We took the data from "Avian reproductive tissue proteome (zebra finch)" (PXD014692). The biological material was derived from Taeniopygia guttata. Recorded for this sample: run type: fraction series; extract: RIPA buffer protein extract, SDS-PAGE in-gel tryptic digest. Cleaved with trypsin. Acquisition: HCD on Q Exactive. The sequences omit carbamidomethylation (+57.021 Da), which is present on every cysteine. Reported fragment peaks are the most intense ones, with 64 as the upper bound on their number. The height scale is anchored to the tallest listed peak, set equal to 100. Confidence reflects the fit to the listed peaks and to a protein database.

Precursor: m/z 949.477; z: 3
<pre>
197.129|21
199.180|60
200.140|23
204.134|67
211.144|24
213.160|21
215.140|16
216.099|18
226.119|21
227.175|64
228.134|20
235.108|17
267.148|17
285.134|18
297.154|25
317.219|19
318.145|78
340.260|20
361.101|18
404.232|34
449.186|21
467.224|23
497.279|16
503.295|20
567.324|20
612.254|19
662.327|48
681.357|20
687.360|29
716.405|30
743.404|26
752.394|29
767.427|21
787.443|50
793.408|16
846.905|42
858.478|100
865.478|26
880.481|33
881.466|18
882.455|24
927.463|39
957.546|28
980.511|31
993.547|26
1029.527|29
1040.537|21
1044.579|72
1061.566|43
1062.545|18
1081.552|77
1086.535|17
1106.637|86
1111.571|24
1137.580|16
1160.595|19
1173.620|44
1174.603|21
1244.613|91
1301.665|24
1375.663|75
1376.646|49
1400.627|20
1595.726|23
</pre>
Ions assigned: 858.478 [y9], 1044.579 [y11], 787.443 [y8], 1173.620 [y12], 716.405 [y7], 1029.527 [b10], 957.546 [y10], 1301.665 [y13], 882.455 [b9], 503.295 [y5], 1086.535 [b11], 793.408 [b8-H2O]
Top hit: SPLGLVDEAFGPQSM[+15.9949]QESVAANVVSAAR - probable
Modified residues: oxidation on M15
Molecular formula: C121H196N34O43S
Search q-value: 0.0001
From protein: Synaptopodin-2 (SYNPO2, A0A674GTT0)
Position in protein: 1146-1173
Taxon: Taeniopygia guttata
Stretches of unproven order: S1-A9, P12-M15, N22-V23, V24-R28